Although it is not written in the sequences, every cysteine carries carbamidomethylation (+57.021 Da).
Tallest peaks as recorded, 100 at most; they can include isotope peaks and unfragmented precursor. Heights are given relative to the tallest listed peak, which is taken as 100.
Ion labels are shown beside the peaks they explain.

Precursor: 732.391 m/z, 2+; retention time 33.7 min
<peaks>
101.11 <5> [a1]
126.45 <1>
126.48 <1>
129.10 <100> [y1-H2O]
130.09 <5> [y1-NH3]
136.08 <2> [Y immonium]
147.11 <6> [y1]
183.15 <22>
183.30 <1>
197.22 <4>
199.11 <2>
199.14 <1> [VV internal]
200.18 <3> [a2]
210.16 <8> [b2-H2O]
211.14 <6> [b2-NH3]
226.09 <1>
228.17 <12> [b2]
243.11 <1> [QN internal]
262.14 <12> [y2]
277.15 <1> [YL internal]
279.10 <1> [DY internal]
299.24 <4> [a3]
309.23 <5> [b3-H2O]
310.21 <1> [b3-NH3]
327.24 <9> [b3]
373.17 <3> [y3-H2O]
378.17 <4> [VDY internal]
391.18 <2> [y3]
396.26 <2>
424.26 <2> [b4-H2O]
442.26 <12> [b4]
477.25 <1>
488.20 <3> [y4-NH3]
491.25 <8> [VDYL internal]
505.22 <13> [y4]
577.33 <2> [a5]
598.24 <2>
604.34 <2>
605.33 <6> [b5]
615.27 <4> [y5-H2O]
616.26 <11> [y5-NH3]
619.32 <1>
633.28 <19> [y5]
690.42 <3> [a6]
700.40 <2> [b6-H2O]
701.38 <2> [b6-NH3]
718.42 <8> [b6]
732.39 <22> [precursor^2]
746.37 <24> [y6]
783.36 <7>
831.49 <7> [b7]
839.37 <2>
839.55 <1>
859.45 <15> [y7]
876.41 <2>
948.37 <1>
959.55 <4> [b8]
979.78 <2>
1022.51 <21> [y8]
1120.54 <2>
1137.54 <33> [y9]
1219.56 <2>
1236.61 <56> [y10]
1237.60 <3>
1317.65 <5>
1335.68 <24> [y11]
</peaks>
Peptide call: KVVDYLIQNEDK [0.99]
Modifications: none; Monoisotopic mass: 1462.7668 Da; Protein: NmrA-like domain-containing protein (SMACR_07474, A0A8S8ZJ84); Observed mass: 1462.767 Da

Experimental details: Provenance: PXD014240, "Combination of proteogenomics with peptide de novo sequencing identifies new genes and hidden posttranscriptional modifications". Sampled organism(s): Sordaria macrospora. Conditions of this sample: strain: R19027 (wild type); genotype: wild type; genome: PRJNA391581; material: mycelium; time: 7 days; medium: BMM liquid medium; method: trypsin digestion, pH 8. Protein cleavage by trypsin.